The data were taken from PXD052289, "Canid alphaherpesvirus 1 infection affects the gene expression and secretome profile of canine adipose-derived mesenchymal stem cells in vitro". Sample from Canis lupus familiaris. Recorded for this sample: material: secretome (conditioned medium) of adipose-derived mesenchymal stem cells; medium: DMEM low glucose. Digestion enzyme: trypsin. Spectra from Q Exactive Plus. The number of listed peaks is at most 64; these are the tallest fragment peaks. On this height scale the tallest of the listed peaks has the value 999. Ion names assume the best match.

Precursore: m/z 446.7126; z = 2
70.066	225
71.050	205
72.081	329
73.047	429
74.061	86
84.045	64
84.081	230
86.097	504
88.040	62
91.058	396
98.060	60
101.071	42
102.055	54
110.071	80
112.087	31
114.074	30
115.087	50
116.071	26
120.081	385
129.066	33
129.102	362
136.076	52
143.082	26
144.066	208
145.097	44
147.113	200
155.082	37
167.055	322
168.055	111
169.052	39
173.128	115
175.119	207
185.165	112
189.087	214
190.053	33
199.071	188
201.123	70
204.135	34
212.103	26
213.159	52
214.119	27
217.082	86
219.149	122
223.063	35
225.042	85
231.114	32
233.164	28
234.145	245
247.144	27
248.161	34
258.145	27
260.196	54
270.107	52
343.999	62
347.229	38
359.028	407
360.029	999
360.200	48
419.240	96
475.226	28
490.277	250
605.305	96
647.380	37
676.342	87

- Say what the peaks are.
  {"175.119": "y1", "419.240": "y3", "490.277": "y4", "605.305": "y5", "676.342": "y6", "217.082": "b2", "199.071": "b2-H2O", "270.107": "b3-H2O", "88.040": "a1", "189.087": "a2", "70.066": "imm(P)", "74.061": "imm(T)", "112.087": "imm(R-NH3)", "120.081": "imm(F)"}

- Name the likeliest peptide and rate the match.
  {"DTADAPFR": "high, 98%"}

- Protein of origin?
  Serpin domain-containing protein (A0A8C0T3N9), residues 243 to 250 (not unique: other genes encoding it, 4).

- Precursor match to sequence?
  Theory gives m/z 446.7116; the error is then +2.2 ppm.

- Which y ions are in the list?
  y1, y3, y4, y5 and y6.